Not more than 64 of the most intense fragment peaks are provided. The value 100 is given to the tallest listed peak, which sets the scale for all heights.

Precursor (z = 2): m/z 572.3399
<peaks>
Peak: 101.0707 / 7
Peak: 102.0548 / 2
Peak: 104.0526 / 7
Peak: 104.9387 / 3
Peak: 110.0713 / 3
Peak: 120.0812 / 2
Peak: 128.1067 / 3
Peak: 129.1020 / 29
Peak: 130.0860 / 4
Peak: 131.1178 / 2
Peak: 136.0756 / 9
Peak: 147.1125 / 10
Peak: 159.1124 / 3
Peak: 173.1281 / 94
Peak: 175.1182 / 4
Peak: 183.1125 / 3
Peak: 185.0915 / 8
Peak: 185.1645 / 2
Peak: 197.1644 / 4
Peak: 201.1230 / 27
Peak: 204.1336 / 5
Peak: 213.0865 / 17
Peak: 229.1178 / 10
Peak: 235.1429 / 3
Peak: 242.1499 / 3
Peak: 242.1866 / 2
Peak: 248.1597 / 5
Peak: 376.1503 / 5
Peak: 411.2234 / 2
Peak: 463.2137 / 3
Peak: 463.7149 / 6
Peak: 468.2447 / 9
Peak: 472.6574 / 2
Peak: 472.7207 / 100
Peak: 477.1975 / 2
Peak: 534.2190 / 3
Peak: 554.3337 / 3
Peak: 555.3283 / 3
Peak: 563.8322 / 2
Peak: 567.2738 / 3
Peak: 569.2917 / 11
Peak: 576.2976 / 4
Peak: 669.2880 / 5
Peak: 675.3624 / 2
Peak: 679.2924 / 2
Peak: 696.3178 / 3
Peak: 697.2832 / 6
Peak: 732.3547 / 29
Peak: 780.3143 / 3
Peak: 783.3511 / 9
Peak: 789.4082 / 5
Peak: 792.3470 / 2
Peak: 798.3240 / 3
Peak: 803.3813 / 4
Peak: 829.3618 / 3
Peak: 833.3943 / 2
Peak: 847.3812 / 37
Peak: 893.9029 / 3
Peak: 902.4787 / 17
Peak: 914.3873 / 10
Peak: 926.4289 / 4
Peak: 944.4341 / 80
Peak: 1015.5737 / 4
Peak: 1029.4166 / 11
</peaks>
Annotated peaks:
y1-H2O 129.1020
y1-NH3 130.0860
y1 147.1125
y2 204.1336
b2 242.1866
y5 463.2137
y6 576.2976
y7 675.3624
y8 789.4082
y10 1015.5737
Leading candidate: KIINVLGSDGK
Confidence: 90%
Calculated mass: 1142.6659 Da; Explained intensity: 10%; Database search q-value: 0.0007; Observed mass: 1142.665 Da; Specificity: one end was not made by the enzyme

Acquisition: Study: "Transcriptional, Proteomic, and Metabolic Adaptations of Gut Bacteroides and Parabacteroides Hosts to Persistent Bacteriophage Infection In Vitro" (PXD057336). The peptides result from digestion with trypsin. Instrument used: Orbitrap Exploris 480. Fragmentation used: HCD.